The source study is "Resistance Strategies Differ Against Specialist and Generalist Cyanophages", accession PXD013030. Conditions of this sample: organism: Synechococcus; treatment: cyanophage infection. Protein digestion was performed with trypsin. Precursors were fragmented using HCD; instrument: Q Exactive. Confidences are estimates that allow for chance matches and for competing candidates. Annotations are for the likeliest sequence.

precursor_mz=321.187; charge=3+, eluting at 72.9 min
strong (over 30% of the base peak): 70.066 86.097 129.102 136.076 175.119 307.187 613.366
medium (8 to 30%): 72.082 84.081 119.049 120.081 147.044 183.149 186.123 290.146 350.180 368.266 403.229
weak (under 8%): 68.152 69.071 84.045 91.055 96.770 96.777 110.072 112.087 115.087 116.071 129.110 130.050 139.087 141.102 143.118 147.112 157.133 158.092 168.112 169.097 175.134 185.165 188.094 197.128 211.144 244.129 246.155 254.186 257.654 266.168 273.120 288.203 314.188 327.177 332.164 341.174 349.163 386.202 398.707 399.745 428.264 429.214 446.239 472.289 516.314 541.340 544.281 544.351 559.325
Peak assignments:
175.12,y1 +R
290.15,y2 +D
403.23,y3 +I
516.31,y4 +I
613.37,y5 +P
307.19,y5 2+
399.75,y7 2+ +GK
446.24,b4
559.33,b5 +I
158.09,y1-NH3
273.12,y2-NH3
386.20,y3-NH3
332.16,b3-NH3
429.21,b4-NH3
183.15,int PI-CO
186.12,int GK
211.14,int PI
70.07,Imm-P
84.08,Imm-K-NH3
86.10,Imm-L/I
112.09,Imm-R-NH3
136.08,Imm-Y
Ranking: {"YGKPIIDR": "very low", "YGKPLLDR": "very low", "YGKPILDR": "very low"}